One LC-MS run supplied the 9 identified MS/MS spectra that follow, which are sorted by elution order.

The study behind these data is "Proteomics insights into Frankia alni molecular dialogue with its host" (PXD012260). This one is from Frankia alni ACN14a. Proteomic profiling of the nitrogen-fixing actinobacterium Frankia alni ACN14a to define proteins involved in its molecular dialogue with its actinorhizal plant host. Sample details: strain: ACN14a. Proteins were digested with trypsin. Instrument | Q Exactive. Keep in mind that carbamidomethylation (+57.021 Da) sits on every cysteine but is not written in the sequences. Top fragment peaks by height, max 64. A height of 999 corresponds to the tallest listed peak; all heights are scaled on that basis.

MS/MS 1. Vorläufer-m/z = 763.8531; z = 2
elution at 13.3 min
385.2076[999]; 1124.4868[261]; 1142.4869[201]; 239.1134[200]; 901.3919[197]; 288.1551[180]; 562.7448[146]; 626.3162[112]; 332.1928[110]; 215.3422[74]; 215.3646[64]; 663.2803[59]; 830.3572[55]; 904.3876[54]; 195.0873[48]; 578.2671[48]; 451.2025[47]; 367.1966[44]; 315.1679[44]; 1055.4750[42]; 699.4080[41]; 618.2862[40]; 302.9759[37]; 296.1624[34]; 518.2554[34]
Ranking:
1. THGPGQHDAPGSPPTA (prob. 90%)
Modified residues: none; Share of listed intensity explained: 82%; Organism: Frankia alni; Order taken from the database: T1-H2, G3-Q6, H7-D8, P10-G11, P14-A16
Labelled peaks:
385.2076 y(4)
1124.4868 b(12)-H2O
1142.4869 b(12)
239.1134 b(2)
901.3919 b(9)
288.1551 y(3)
562.7448 b(12)-H2O^2
626.3162 y(7)
830.3572 b(8)
195.0873 int. HG
578.2671 b(6)
451.2025 b(9)^2
367.1966 y(4)-H2O
1055.4750 b(11)
296.1624 int. PPT

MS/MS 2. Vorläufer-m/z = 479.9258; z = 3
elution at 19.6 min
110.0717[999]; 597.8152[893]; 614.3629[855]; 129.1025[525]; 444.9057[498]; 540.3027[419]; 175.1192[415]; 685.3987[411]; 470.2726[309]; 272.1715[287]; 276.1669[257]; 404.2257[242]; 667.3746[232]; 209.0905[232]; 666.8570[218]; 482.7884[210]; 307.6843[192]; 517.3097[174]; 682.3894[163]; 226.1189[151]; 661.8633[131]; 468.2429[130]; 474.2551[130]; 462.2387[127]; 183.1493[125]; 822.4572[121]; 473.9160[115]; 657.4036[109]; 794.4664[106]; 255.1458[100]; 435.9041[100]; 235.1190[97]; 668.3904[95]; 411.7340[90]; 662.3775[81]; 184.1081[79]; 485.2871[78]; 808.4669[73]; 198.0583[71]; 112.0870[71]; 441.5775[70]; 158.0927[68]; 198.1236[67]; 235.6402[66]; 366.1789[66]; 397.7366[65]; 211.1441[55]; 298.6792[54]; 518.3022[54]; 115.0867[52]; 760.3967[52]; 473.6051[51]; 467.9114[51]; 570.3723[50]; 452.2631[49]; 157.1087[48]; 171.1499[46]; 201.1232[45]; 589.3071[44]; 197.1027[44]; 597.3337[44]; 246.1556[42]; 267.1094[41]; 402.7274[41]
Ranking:
1. NKDDRPQLPTPR as its M+1 isotope (prob. 99%)
Modified residues: none; Share of listed intensity explained: 33%; Organism: Frankia alni; Order taken from the database: P6-L8, P9-T10
Labelled peaks:
597.8152 y(10)^2
540.3027 y(9)^2
175.1192 y(1)
470.2726 y(4)
272.1715 y(2)
482.7884 y(8)^2
226.1189 b(2)-NH3
661.8633 y(11)^2
474.2551 precursor-NH3^3 isotope
473.9160 precursor-NH3^3
255.1458 y(2)-NH3
808.4669 y(7)
112.0870 immonium R-NH3
441.5775 y(11)^3
158.0927 y(1)-NH3
235.6402 y(4)^2
452.2631 y(4)-H2O
157.1087 y(1)-H2O
589.3071 y(10)-NH3^2

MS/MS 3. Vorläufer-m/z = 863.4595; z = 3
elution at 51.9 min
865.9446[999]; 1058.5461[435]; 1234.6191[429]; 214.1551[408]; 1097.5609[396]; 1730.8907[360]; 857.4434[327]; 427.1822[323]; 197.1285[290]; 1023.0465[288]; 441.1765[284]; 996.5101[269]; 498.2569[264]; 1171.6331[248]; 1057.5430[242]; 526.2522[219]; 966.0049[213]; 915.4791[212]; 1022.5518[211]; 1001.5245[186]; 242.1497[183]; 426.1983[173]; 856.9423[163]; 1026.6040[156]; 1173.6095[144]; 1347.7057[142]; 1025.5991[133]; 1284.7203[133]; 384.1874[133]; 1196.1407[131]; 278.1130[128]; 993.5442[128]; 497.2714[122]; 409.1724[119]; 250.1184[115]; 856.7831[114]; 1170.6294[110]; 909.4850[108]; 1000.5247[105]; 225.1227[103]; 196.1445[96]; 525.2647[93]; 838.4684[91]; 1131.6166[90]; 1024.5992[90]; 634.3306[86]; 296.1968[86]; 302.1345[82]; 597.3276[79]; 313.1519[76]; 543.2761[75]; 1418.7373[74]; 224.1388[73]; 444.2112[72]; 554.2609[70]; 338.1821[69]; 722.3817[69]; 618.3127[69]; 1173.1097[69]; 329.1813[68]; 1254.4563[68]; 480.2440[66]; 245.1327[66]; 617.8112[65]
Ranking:
1. QLSDVLTVPSQALHTSGSQTVVYR as its M+2 isotope (prob. 99%)
Modified residues: none; Share of listed intensity explained: 67%; Organism: Frankia alni; Order taken from the database: Q1-L2, P9-Q11, G17-V22, Y23-R24
Labelled peaks:
865.9446 y(16)^2
1234.6191 y(11)
214.1551 a(2)
1097.5609 y(10)
1730.8907 y(16)
857.4434 y(16)-H2O^2 isotope
427.1822 b(4)-NH3
197.1285 int. VP
1023.0465 y(19)^2 isotope
996.5101 y(9)
526.2522 b(5)-NH3
966.0049 y(18)^2
915.4791 y(17)^2
1022.5518 y(19)^2
242.1497 b(2)
426.1983 b(4)-H2O
856.9423 y(16)-H2O^2
1173.6095 y(22)^2 isotope
1347.7057 y(12)
384.1874 int. PSQA
497.2714 int. PSQAL
856.7831 precursor-H2O^3
909.4850 y(8)
225.1227 b(2)-NH3
525.2647 b(5)-H2O
838.4684 b(8)-H2O
634.3306 int. PSQALH
302.1345 int. SDV
313.1519 int. PSQ
543.2761 b(5)
1418.7373 y(13)
224.1388 b(2)-H2O
444.2112 b(4)
338.1821 y(2)
618.3127 y(11)^2 isotope
1173.1097 y(22)^2
329.1813 b(3)
617.8112 y(11)^2

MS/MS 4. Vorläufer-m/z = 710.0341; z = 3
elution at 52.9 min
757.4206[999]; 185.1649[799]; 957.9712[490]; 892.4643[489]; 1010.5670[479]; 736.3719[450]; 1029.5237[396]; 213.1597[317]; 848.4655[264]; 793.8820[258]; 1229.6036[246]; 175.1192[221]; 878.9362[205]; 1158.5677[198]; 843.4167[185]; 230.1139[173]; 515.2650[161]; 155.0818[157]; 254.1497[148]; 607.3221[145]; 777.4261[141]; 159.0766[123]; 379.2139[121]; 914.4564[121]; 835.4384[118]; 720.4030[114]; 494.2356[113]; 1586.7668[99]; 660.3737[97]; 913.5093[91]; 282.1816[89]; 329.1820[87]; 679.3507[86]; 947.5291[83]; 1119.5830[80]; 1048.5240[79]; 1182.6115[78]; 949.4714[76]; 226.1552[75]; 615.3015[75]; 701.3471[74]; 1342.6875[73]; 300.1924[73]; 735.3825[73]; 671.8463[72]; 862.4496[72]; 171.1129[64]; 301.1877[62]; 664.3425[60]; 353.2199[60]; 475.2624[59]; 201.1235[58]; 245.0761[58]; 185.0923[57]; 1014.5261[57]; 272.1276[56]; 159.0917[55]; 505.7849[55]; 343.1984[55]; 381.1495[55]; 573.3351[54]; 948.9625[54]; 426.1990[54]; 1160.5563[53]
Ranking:
1. VLSAAVDELAEHGVGGFSVNR as its M+1 isotope (prob. 99%)
Modified residues: none; Share of listed intensity explained: 60%; Organism: Frankia alni; Order taken from the database: V1-L2, D7-E8, G16-F17, S18-N20
Labelled peaks:
185.1649 a(2)
957.9712 y(19)^2
892.4643 y(9)
736.3719 y(7)
1029.5237 y(10)
213.1597 b(2)
793.8820 y(15)^2
1229.6036 y(12)
175.1192 y(1)
878.9362 y(17)^2
1158.5677 y(11)
843.4167 y(16)^2
230.1139 int. SAA
515.2650 y(10)^2
159.0766 int. SA
914.4564 y(18)^2
835.4384 y(8)
1586.7668 y(15)
282.1816 b(3)-H2O
329.1820 int. SAAV
679.3507 y(6)
949.4714 y(19)-H2O^2 isotope
615.3015 y(12)^2
1342.6875 y(13)
300.1924 b(3)
671.8463 y(13)^2
171.1129 int. AV
353.2199 b(4)-H2O
475.2624 y(4)
201.1235 int. LS
245.0761 int. DE
343.1984 int. LSAA
948.9625 y(19)-H2O^2

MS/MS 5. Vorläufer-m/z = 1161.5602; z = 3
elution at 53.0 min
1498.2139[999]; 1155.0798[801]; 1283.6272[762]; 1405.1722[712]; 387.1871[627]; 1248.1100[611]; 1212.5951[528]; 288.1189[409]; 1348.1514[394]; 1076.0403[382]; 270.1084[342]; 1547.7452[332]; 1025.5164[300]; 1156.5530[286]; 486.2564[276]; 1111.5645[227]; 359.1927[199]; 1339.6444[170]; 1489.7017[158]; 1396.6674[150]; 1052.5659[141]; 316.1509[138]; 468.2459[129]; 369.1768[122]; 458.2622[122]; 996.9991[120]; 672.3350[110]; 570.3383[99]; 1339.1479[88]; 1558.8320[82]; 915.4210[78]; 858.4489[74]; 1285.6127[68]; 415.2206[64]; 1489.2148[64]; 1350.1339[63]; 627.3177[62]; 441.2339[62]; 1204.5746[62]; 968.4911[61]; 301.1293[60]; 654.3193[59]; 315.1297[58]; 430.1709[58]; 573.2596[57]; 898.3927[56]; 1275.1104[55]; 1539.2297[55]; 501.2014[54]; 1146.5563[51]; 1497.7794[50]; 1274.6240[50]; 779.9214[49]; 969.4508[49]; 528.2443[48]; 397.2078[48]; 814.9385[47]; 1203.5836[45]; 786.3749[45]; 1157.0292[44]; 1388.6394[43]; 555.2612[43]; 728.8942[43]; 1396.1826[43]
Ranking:
1. ASEVVWNEAADSATGGGYSATFTRPAWQPAAVGR as its M+2 isotope (prob. 99%)
Modified residues: none; Share of listed intensity explained: 90%; Organism: Frankia alni; Order taken from the database: A1-E3, G17-Y18, A20-T21, F22-R24, P25-Q28, P29-R34
Labelled peaks:
1498.2139 y(29)^2
1155.0798 y(23)^2
1283.6272 y(26)^2
1405.1722 y(28)^2
387.1871 b(4)
1248.1100 y(25)^2
1212.5951 y(24)^2
288.1189 b(3)
1348.1514 y(27)^2
1076.0403 y(21)^2
270.1084 b(3)-H2O
1547.7452 y(30)^2
1025.5164 y(20)^2
486.2564 b(5)
1111.5645 y(22)^2
359.1927 a(4)
1339.6444 y(27)-NH3^2
1489.7017 y(29)-NH3^2
1396.6674 y(28)-NH3^2
1052.5659 y(10)
316.1509 int. SEV
468.2459 b(5)-H2O
369.1768 b(4)-H2O
458.2622 a(5)
996.9991 y(19)^2
672.3350 b(6)
570.3383 y(6)
1339.1479 y(27)-H2O^2
915.4210 b(8)
858.4489 y(16)^2
415.2206 int. SEVV
1489.2148 y(29)-H2O^2
968.4911 y(18)^2
301.1293 int. WN
654.3193 b(6)-H2O
315.1297 int. NEA
430.1709 int. WNE
898.3927 b(8)-NH3
1275.1104 y(26)-NH3^2
1539.2297 y(30)-NH3^2
1146.5563 y(23)-NH3^2
1274.6240 y(26)-H2O^2
814.9385 y(15)^2
1203.5836 y(24)-H2O^2
786.3749 b(7)
728.8942 y(13)^2

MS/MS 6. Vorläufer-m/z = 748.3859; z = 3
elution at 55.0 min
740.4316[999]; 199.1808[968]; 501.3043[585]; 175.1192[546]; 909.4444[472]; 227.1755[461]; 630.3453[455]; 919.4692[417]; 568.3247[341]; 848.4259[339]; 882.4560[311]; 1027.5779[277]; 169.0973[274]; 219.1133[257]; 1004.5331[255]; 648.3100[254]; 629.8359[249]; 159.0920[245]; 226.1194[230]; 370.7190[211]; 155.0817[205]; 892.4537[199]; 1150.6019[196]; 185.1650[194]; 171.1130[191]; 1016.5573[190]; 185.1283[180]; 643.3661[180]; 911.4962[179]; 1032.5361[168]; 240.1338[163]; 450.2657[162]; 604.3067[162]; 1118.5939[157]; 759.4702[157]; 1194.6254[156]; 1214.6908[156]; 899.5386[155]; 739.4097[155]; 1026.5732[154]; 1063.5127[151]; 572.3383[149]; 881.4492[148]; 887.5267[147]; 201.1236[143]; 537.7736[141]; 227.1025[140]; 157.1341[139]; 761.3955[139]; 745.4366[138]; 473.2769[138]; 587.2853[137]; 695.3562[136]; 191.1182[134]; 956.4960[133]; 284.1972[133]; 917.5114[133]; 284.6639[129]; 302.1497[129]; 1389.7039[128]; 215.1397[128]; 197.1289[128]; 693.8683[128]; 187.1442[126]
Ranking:
1. AARPETGPEPGFLASITEGWR as its M+1 isotope (prob. 90%)
Modified residues: none; Share of listed intensity explained: 20%; Organism: Frankia alni; Order taken from the database: A1-E9, P10-G11, F12-L13, T17-W20
Labelled peaks:
175.1192 y(1)
909.4444 b(9)
919.4692 y(8)
848.4259 y(7)
882.4560 a(9) isotope
648.3100 y(5)
159.0920 immonium W
1063.5127 b(11)
881.4492 a(9)
761.3955 y(6)

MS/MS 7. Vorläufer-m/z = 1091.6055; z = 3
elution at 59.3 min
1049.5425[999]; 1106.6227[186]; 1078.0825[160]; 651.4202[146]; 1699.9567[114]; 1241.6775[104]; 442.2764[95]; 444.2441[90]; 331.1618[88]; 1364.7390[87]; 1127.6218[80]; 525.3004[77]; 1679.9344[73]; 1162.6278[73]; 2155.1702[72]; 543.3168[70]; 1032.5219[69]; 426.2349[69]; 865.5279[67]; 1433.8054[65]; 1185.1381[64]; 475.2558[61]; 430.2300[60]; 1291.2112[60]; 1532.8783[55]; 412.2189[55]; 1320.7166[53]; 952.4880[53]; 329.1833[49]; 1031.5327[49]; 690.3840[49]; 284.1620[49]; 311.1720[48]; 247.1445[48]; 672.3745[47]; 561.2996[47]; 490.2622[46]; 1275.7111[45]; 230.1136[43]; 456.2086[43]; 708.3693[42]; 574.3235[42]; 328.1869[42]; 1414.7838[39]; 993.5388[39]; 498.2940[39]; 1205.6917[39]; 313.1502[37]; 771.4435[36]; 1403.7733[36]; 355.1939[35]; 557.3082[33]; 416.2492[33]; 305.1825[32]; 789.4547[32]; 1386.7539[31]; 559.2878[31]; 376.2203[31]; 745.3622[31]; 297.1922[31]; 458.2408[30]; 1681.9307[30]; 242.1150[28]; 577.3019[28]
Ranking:
1. LTSAAVFVIDVPAASEPAKQLIPPFFANAGTK as its M+2 isotope (prob. 99%)
Modified residues: none; Share of listed intensity explained: 75%; Organism: Frankia alni; Order taken from the database: L1-A5, P12-E16, P17-K19, P24-F25, G30-K32
Labelled peaks:
1049.5425 y(10)
1078.0825 y(21)^2
651.4202 int. PAKQLI
1699.9567 y(16)
1241.6775 y(24)^2
444.2441 b(5)
331.1618 int. TSAA
1364.7390 y(26)^2
1127.6218 y(22)^2
525.3004 b(6)-H2O
1162.6278 y(11)
2155.1702 y(21)
543.3168 b(6)
1032.5219 y(10)-NH3
426.2349 b(5)-H2O
1185.1381 y(23)^2
475.2558 int. FVID
1291.2112 y(25)^2
952.4880 y(9)
329.1833 int. SAAV
1031.5327 y(10)-H2O
690.3840 b(7)
284.1620 b(3)-H2O
247.1445 int. VF
672.3745 b(7)-H2O
561.2996 y(6)
490.2622 y(5)
1275.7111 y(12)
230.1136 int. SAA
456.2086 int. PAASE
708.3693 y(7)
328.1869 int. VID
771.4435 b(8)-H2O
1403.7733 y(13)
355.1939 b(4)-H2O
416.2492 a(5)
305.1825 y(3)
789.4547 b(8)
1386.7539 y(13)-NH3
376.2203 y(4)
297.1922 int. PAK
1681.9307 y(16)-H2O

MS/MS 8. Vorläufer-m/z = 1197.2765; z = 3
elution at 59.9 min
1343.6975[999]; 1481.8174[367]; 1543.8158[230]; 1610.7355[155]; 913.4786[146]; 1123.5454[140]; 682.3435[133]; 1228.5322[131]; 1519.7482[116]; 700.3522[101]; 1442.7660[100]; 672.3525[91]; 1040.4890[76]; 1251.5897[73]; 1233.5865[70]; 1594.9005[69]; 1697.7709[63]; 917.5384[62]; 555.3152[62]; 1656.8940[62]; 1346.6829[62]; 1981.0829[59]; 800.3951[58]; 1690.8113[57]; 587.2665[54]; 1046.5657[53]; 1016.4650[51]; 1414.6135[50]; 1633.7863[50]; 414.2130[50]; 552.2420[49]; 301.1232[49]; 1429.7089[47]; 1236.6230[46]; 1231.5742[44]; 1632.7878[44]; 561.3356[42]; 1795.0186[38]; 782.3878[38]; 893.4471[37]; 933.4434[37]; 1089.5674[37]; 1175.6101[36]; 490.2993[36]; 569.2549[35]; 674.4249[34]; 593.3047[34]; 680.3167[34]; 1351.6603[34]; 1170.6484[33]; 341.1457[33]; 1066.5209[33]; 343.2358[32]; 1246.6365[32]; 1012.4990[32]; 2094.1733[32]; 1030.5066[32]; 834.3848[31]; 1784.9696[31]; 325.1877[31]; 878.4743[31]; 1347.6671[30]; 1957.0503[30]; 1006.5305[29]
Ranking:
1. TIGIDAEPNEPNPQGVTAQITVPAEEGWLATLTR as its M+1 isotope (prob. 85%)
Modified residues: none; Share of listed intensity explained: 50%; Organism: Frankia alni; Order taken from the database: T1-E7, P8-E10, P11-N12, P13-V16, T17-A18, E26-W28, T31-R34
Labelled peaks:
1343.6975 y(12)
1543.8158 y(14)
682.3435 b(7)-H2O
700.3522 b(7)
1442.7660 y(13)
672.3525 y(12)^2
1040.4890 b(10)
1251.5897 b(12)
1233.5865 b(12)-H2O
1656.8940 y(15)
1046.5657 y(9)
1633.7863 b(16) isotope
552.2420 int. PNEPN
1632.7878 b(16)
561.3356 y(5)
893.4471 b(9)-H2O
1175.6101 y(10)
490.2993 y(4)
674.4249 y(6)
593.3047 int. PNPQGV
341.1457 int. EPN
1246.6365 y(11)
1012.4990 a(10)
1784.9696 y(16)
1957.0503 y(18)

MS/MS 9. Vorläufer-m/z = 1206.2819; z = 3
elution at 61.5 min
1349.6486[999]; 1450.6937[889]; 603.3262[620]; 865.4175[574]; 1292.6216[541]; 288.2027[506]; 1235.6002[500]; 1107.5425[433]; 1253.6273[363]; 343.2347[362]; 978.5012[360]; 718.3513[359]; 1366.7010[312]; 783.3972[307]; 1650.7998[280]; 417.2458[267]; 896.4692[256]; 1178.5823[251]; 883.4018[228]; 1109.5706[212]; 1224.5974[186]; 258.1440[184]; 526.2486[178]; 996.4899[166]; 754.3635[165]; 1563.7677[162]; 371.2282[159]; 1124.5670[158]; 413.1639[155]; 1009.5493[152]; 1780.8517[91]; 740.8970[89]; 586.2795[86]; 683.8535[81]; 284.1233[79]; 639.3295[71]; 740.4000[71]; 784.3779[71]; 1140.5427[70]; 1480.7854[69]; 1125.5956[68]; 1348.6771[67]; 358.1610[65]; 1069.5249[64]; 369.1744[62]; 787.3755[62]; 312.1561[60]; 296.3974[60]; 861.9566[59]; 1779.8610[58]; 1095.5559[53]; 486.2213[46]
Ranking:
1. ISGLPADEILDELIDAGLESLTGGGAEIFDWEIR as its M+2 isotope (prob. 99%)
Modified residues: none; Share of listed intensity explained: 83%; Organism: Frankia alni; Order taken from the database: I1-G3, P5-E8, I14-L18, I33-R34
Labelled peaks:
1349.6486 y(12)
1450.6937 y(13)
603.3262 y(4)
865.4175 y(6)
1292.6216 y(11)
288.2027 y(2)
1235.6002 y(10)
1107.5425 y(8)
1253.6273 b(12)
343.2347 a(4)
978.5012 y(7)
718.3513 y(5)
1366.7010 b(13)
783.3972 b(8)
1650.7998 y(15)
417.2458 y(3)
896.4692 b(9)
1178.5823 y(9)
258.1440 b(3)
526.2486 int. PADEI
1563.7677 y(14)
371.2282 b(4)
1124.5670 b(11)
413.1639 int. PADE
1009.5493 b(10)
1780.8517 y(16) isotope
284.1233 int. PAD
639.3295 int. PADEIL
1348.6771 b(13)-H2O
358.1610 int. DEI
1779.8610 y(16)